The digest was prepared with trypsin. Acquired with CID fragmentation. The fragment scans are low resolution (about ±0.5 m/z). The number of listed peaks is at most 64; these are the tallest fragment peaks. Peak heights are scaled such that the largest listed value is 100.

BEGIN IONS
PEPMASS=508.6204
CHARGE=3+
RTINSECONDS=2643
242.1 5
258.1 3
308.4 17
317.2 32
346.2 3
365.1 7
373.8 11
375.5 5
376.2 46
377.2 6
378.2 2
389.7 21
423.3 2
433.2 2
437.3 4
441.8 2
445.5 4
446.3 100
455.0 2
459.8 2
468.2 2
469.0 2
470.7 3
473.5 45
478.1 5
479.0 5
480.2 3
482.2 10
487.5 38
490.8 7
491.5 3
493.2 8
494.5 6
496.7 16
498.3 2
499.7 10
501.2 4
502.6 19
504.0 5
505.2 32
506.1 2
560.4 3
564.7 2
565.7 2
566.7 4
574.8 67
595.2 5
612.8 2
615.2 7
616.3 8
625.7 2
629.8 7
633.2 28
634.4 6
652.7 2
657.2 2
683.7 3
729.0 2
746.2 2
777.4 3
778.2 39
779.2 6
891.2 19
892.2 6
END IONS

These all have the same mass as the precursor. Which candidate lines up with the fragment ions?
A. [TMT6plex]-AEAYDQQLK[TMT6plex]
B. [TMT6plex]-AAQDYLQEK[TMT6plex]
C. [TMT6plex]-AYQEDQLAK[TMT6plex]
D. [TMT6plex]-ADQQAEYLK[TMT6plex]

[TMT6plex]-AAQDYLQEK[TMT6plex] (B). Matching b and y ions: 4 for A, 11 for B, 3 for C and 4 for D.

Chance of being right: 99%
Identified fragments: b4++ = 308.4, y3++ = 317.2, y4++ = 373.8, y1+ = 376.2, y1+ isotope = 377.2, b5++ = 389.7, b6++ = 446.3, b3-H2O+ = 482.2, parent-H2O+++ = 502.6, y2+ = 505.2, y2+ isotope = 506.1, b8++ = 574.8, y3+ = 633.2, y3+ isotope = 634.4, b5+ = 778.2, b5+ isotope = 779.2